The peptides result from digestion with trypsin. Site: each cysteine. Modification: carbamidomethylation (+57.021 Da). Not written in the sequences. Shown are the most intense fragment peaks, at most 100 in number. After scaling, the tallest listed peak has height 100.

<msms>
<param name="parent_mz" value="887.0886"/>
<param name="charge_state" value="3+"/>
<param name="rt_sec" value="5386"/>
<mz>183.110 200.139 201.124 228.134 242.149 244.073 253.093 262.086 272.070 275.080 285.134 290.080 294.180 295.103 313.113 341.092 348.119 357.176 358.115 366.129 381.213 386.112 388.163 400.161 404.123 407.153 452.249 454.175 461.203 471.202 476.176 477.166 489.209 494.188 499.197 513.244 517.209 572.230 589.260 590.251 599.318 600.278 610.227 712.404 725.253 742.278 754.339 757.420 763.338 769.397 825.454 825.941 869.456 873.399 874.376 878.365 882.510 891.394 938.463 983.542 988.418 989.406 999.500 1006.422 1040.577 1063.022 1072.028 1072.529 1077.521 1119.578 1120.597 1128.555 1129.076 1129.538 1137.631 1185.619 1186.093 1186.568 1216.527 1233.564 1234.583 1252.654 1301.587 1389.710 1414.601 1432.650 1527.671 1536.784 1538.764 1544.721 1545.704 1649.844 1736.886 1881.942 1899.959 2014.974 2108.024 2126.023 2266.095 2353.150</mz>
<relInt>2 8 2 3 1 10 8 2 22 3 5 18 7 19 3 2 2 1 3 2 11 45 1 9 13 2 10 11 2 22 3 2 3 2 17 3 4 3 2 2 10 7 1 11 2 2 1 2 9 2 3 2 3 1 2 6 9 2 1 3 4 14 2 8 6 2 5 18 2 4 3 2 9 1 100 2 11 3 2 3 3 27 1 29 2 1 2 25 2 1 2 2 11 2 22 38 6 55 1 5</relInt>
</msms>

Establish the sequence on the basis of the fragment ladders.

The precursor is at m/z 887.0886, its charge is 3+, and its neutral mass is 2658.244 Da.

y fragments, read from the C-terminus, starting with one water and one proton (19.018):
y2 294.180: +275.162 = maybe F + K; order not shown
y3 381.213: +87.033 = S
y4 452.249: +71.036 = A
y5 599.318: +147.069 = F
y6 712.404: +113.086 = L/I
y8 882.510: +170.106 = maybe A + V, or G + L/I; order not shown
y9 983.542: +101.032 = T
y10 1040.577: +57.035 = G
y11 1137.631: +97.054 = P
y12 1252.654: +115.023 = D
y13 1389.710: +137.056 = H
y14 1536.784: +147.074 = F
y16 1736.886: +200.102 = maybe L/I + S, or T + V; order not shown
y17 1899.959: +163.073 = Y
y18 2014.974: +115.015 = D
Last y -> MH+ (whole peptide): 644.28 = a gap, left open

b fragments, read from the N-terminus, starting with one proton (1.007):
b2 290.080: +289.073 = maybe C(+57.02) + E; order not shown
b3 404.123: +114.043 = N
b4 517.209: +113.086 = L/I

b 517.209 plus y 2014.974 differs from the neutral mass plus two protons by 128.08 = Q

So far the sequence reads {289.073}NLQDY{200.102}FHDPGT{170.106}LFAS{275.162}, with masses in place of the unread parts. Any L could be I.

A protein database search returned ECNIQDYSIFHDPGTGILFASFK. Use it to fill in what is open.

EC[Carbamidomethyl] accounts for the 289.073 gap (calc. 289.073).
SI accounts for the 200.102 gap (calc. 200.116).
GI accounts for the 170.106 gap (calc. 170.106).
FK accounts for the 275.162 gap (calc. 275.163).
The whole peptide comes to 2658.242 Da, against 2658.244 measured.

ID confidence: 0.99
Fragment ions: internal-NI-CO = 200.139, internal-SI = 201.124, internal-NI = 228.134, internal-IQ = 242.149, internal-HD = 253.093, a2 = 262.086, b2-H2O = 272.070, internal-CN = 275.080, internal-FH = 285.134, b2 = 290.080, y2 = 294.180, internal-DYS-H2O = 348.119, internal-IQD = 357.176, internal-DYS = 366.129, y3 = 381.213, b3-H2O = 386.112, internal-CNI = 388.163, internal-FHD = 400.161, b3 = 404.123, internal-QDY = 407.153, y4 = 452.249, a4 = 489.209, internal-QDYS = 494.188, b4-H2O = 499.197, internal-IFHD = 513.244, b4 = 517.209, y5 = 599.318, y6 = 712.404, b6-H2O = 742.278, y8 = 882.510, y9 = 983.542, y10 = 1040.577, y19-H2O++ = 1063.022, y19++ = 1072.028, y11-NH3 = 1120.597, y20++ = 1128.555, y11 = 1137.631, y12 = 1252.654, y13 = 1389.710, y14 = 1536.784, y16 = 1736.886, y17-H2O = 1881.942, y17 = 1899.959, y18 = 2014.974, y19-NH3 = 2126.023, y21-NH3 = 2353.150